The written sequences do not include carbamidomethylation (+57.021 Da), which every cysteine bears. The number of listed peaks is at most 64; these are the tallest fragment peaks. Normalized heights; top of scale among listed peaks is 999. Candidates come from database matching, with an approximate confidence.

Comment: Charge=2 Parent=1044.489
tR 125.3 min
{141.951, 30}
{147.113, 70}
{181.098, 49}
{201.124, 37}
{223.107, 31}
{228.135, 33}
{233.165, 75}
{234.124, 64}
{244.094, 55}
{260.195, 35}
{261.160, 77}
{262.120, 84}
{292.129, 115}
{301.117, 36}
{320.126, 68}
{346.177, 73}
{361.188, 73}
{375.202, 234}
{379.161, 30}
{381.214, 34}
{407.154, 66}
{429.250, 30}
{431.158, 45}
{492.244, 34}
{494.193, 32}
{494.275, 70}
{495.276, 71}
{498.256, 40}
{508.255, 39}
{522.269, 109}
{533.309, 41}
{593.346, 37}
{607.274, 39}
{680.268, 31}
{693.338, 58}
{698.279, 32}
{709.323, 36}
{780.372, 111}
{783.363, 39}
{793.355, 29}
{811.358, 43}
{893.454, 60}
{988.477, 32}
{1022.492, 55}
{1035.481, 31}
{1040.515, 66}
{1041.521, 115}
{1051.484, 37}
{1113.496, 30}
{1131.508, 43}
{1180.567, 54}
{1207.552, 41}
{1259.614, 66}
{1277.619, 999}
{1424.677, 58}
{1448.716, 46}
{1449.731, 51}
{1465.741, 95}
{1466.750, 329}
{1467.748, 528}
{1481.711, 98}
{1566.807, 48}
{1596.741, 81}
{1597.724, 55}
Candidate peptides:
  LSYQDGFPGTEISCWTVK: near certain
PTMs: only the fixed ones | Monoisotopic mass: 2086.9670 Da | Bonds covered: 12 of 17 | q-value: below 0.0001 | Source protein: Inter alpha-trypsin inhibitor, heavy chain 4 (Itih4, F7EYF5) | Protein positions: 915-932 | Neutral mass: 2086.963 Da | Stretches of unproven order: L1-S2, Y3-Q4, G9-T10, W15-V17
Fragment annotation: 147.113 is y1 +K | 533.309 is y4 +WTV | 693.338 is y5 +C | 780.372 is y6 +S | 893.454 is y7 +I | 1022.492 is y8 +E | 1180.567 is y10 +GT | 1277.619 is y11 +P | 1424.677 is y12 +F | 1481.711 is y13 +G | 1596.741 is y14 +D | 201.124 is b2 +LS | 492.244 is b4 +YQ | 607.274 is b5 +D | 811.358 is b7 +GF | 1259.614 is y11-H2O | 346.177 is b3-H2O | 793.355 is b7-H2O | 783.363 is a7 | 1035.481 is precursor-H2O^2 | 301.117 is QDG internal | 320.126 is DGF internal | 379.161 is SYQ internal | 407.154 is YQD internal | 498.256 is PGTEI internal
Looks chimeric with: FINFVPTNLPHAVTCDIK, charge 2, m/z 1043.54; its peaks: 260.195 is y2 | 261.160 is b2 | 375.202 is b3 | 522.269 is b4 | 1040.515 is y9 | 1465.741 is y13

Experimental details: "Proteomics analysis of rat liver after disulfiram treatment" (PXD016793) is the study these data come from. The specimen is from Rattus norvegicus. Recorded for this sample: strain: Sprague-Dawley; material: liver; treatment: disulfiram; dose: 100 mg/kg body weight; medium: standard diet; time: 12 weeks. Proteins were cut into peptides with trypsin. Spectra were acquired by HCD fragmentation; the instrument was Q Exactive.